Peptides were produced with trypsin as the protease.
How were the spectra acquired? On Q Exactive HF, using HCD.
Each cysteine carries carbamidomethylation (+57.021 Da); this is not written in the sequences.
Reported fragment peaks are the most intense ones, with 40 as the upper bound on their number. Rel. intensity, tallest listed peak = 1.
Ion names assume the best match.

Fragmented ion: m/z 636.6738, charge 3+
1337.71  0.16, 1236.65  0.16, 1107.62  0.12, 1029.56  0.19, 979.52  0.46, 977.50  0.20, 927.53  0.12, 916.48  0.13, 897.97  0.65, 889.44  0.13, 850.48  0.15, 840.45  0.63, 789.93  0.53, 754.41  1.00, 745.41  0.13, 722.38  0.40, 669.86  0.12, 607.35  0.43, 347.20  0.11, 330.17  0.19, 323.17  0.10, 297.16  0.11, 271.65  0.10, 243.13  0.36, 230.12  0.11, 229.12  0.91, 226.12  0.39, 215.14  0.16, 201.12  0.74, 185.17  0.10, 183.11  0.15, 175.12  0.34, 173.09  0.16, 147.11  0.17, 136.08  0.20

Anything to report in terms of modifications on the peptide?
Negative.

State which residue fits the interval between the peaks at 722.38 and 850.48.
The separation is 128.10, consistent with lysine (K) at residue mass 128.09.

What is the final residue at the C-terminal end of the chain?
Arginine (R).

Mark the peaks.
175.12 [y1 +R] | 347.20 [y3 +AT] | 607.35 [y5 +FL] | 722.38 [y6 +D] | 850.48 [y7 +K] | 979.52 [y8 +E] | 1107.62 [y9 +K] | 1236.65 [y10 +E] | 1337.71 [y11 +T] | 754.41 [y13(2+) +GL] | 789.93 [y14(2+) +A] | 840.45 [y15(2+) +T] | 897.97 [y16(2+) +D] | 229.12 [b2 +ID] | 330.17 [b3 +T] | 745.41 [y13-H2O(2+)] | 889.44 [y16-NH3(2+)] | 201.12 [a2] | 173.09 [TA internal] | 215.14 [LT internal] | 230.12 [TAG internal]

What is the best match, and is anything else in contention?
IDTAGLTEKEKDFLATR
Estimated confidence: very strong, 99%